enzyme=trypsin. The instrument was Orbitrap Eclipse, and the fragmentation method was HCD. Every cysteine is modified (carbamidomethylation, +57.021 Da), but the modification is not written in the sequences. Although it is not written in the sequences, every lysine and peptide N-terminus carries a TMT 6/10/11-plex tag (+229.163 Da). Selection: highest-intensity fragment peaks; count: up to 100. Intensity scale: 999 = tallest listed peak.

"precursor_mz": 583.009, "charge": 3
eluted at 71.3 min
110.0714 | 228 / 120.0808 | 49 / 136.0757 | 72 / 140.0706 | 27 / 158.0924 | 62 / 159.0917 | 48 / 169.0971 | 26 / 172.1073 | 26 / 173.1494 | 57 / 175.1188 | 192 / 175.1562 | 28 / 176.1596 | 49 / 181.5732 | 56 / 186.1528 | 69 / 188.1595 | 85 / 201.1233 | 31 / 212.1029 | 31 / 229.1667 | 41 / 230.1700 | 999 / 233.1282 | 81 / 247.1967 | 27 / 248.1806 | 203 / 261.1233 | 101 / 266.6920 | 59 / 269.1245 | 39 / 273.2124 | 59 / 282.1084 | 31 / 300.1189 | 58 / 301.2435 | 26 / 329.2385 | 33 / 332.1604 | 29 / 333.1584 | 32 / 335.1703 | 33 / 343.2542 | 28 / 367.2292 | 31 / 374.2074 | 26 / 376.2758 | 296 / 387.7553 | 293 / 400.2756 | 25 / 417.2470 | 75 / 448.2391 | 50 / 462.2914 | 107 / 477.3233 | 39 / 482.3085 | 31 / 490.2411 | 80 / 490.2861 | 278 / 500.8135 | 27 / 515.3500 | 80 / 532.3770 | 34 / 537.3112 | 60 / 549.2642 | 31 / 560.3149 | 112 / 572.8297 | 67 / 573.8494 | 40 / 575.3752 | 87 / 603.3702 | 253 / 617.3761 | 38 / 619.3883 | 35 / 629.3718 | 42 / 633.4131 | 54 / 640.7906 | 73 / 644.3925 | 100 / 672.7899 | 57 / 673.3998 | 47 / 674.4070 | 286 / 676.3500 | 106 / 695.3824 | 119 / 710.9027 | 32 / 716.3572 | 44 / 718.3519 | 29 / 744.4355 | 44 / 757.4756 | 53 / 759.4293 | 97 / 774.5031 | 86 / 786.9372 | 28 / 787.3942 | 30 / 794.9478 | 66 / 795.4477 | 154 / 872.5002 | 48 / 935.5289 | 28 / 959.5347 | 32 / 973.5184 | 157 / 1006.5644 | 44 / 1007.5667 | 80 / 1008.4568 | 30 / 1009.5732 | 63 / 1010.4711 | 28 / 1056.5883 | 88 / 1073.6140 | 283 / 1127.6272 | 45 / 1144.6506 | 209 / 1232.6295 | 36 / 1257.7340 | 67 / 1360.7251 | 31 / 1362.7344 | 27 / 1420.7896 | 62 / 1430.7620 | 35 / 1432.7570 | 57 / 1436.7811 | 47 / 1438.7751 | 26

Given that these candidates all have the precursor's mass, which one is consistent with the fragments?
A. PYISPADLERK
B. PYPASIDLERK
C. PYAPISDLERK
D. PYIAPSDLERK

D, that is, PYIAPSDLERK. How many b and y ions match? 14 for A, 11 for B, 11 for C and 17 for D.

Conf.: 99%
Ions assigned:
136.0757 Y immonium
230.1700 tag ion
266.6920 y2^2+
282.1084 PSD-H2O internal
300.1189 PSD internal
376.2758 y1
387.7553 y4^2+
462.2914 a2
490.2861 b2
515.3500 y2-NH3
532.3770 y2
537.3112 y7^2+
572.8297 y8^2+
575.3752 a3
603.3702 b3
629.3718 y9^2+
644.3925 y3-NH3
674.4070 b4
710.9027 y10^2+
757.4756 y4-NH3
774.5031 y4
872.5002 y5-NH3
959.5347 y6-NH3
973.5184 b7
1056.5883 y7-NH3
1073.6140 y7
1127.6272 y8-NH3
1144.6506 y8
1257.7340 y9
1420.7896 y10